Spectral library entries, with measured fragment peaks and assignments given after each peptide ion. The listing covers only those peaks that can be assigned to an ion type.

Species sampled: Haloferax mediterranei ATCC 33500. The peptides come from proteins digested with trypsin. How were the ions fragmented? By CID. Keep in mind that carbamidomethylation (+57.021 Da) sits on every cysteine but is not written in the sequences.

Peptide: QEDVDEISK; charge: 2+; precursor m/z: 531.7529
72.079 331 V immonium
84.043 49 E-H2O immonium
101.071 27 a(1)
147.110 198 y(1)
187.105 19 internal DV-CO
215.101 36 internal DV
230.115 78 a(2)
234.145 300 y(2)
241.079 62 b(2)-NH3
258.104 50 b(2)
347.231 53 y(3)
355.123 44 b(3)-H2O
356.106 163 b(3)-NH3
358.156 83 internal DEI
373.130 77 b(3)
454.182 41 b(4)-H2O
455.183 74 b(4)-NH3
476.270 110 y(4)
522.747 867 precursor-H2O^2+
523.247 999 precursor-NH3^2+
570.206 73 b(5)-NH3
591.294 440 y(5)
690.362 50 y(6)
698.269 92 b(6)-H2O
787.386 24 y(7)-H2O
805.388 196 y(7)
811.332 64 b(7)-H2O
934.436 43 y(8)
Confidence: 0.99